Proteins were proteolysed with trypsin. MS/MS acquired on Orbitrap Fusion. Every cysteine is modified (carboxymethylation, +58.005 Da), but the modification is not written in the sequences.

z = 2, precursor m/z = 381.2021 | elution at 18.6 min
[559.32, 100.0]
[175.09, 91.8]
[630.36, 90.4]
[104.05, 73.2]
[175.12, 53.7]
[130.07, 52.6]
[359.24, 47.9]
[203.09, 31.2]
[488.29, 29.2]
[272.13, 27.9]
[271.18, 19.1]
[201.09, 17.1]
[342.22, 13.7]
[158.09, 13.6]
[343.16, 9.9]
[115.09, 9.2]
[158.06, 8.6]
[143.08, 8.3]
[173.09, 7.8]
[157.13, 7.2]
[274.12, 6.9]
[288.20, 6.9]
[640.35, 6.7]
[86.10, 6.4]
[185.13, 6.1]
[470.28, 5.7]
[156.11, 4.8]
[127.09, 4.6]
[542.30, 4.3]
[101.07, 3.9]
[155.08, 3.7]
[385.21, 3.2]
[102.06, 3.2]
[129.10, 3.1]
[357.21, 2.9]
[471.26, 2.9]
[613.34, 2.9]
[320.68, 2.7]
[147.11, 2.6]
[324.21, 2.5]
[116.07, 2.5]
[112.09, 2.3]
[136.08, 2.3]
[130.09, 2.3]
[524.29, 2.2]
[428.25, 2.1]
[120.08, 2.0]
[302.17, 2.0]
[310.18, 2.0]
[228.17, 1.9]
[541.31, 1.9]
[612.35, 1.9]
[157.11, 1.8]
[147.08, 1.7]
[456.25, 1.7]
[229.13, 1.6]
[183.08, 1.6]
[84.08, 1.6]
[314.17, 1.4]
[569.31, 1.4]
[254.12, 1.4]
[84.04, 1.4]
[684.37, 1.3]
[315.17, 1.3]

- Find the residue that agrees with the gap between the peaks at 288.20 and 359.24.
  Measured gap 71.04 versus residue mass 71.04: a match to alanine (A).

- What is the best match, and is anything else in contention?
  MAAEALR [0.99]

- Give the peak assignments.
  y1 +R 175.12
y2 +L 288.20
y3 +A 359.24
y4 +E 488.29
y5 +A 559.32
y6 +A 630.36
b2 +MA 203.09
b3 +A 274.12
y1-H2O 157.11
y1-NH3 158.09
y2-NH3 271.18
y3-NH3 342.22
y4-H2O 470.28
y4-NH3 471.26
y5-H2O 541.31
y5-NH3 542.30
y6-H2O 612.35
y6-NH3 613.34
a2 175.09
int. AA-CO 115.09
int. AA 143.08
int. AL-CO 157.13
int. AE-CO 173.09
int. AE-H2O 183.08
int. AL 185.13
int. AE 201.09
int. AAE-H2O 254.12
int. AAE 272.13
int. EAL 314.17
int. AAEA 343.16
int. AEAL 385.21
Imm-E-H2O 84.04
Imm-L/I 86.10
Imm-E 102.06
Imm-M 104.05
Imm-R-NH3 112.09

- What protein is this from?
  Myosin-2 (MYH2, Q9TV63), residues 1639 to 1645; number of other genes with the same peptide: 6.